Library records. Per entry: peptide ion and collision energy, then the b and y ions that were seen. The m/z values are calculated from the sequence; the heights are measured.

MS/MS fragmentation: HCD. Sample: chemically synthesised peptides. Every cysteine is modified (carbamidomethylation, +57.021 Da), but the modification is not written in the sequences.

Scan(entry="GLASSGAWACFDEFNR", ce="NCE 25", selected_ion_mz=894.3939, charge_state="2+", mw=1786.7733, mz=np.array([171.113,175.119,242.150,289.162,329.182,416.214,436.230,473.235,544.273,565.273,622.761,658.280,680.300,730.352,773.823,801.389,809.341,827.368,865.883,961.420,987.399,1058.436,1108.488,1223.515,1244.515,1315.552,1352.558,1372.574,1459.606,1546.638]), intensity=np.array([10,6,14,8,10,4,11,6,18,14,4,2,17,22,15,16,17,26,3,6,67,100,3,3,68,18,3,32,16,7]), assignment=["b2","y1","b3","y2","b4","b5","y3","b6","b7","y4","y9²⁺","y10²⁺","y5","b8","y13²⁺","b9","y14²⁺","y6","y15²⁺","b10","y7","y8","b11","b12","y9","y10","b13","y11","y12","y13"])

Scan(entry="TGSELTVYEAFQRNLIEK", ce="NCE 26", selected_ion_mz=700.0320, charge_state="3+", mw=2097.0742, mz=np.array([147.113,159.076,246.108,276.155,375.151,488.235,524.301,559.819,589.283,624.341,688.351,705.872,755.407,805.930,862.473,926.994,970.510,999.021]), intensity=np.array([3,19,9,4,10,8,1,5,2,4,11,32,30,100,60,28,47,24]), assignment=["y1","b2","b3","y2","b4","b5","y8²⁺","y9²⁺","b6","y10²⁺","b7","y11²⁺","y12²⁺","y13²⁺","y14²⁺","y15²⁺","y16²⁺","y17²⁺"])

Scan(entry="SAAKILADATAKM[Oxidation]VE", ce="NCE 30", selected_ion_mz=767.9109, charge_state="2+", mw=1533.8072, mz=np.array([159.076,230.114,358.208,471.293,584.377,593.296,653.358,655.414,688.876,694.344,765.381,770.441,841.478,880.408,942.525,951.445,1064.529,1177.613,1305.708]), intensity=np.array([17,11,45,100,46,18,11,27,7,11,17,19,14,19,20,33,39,20,2]), assignment=["b2","b3","b4","b5","b6","y5","y12²⁺","b7","y13²⁺","y6","y7","b8","b9","y8","b10","y9","y10","y11","y12"])